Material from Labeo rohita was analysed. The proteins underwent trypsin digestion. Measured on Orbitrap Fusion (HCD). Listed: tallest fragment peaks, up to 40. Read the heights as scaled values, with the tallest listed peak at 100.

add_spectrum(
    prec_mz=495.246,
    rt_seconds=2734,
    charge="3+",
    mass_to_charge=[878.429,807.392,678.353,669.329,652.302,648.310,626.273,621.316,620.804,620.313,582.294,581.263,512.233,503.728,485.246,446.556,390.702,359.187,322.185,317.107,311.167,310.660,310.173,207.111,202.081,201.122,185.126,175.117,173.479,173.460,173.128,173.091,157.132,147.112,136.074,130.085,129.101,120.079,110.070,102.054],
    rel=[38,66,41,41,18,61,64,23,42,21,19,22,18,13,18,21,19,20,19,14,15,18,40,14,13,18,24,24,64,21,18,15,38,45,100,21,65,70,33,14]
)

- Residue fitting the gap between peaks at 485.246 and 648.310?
  For a gap of 163.064, the match is tyrosine (Y), with residue mass 163.063.

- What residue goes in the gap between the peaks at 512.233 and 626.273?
  Delta = 114.040; match: asparagine (N) (residue mass 114.043).

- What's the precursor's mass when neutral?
  M = (m/z − 1.00728) × 3 = 1482.716 Da.

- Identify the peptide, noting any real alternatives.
  * LAHYYPINSDYK | 99%

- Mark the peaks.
  110.070 -> immonium H, 129.101 -> y1-H2O, 130.085 -> y1-NH3, 136.074 -> immonium Y, 147.112 -> y1, 157.132 -> a2, 185.126 -> b2, 310.173 -> y2, 317.107 -> NSD internal, 322.185 -> b3, 485.246 -> b4, 512.233 -> y4, 620.313 -> a5, 626.273 -> y5, 648.310 -> b5

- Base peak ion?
  m/z 136.074 corresponds to immonium Y, i.e. the immonium ion of tyrosine.

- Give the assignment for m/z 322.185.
  m/z 322.185 represents b3, namely the first 3 residues (LAH), charge 1+.

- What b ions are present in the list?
  b2, b3, b4 and b5.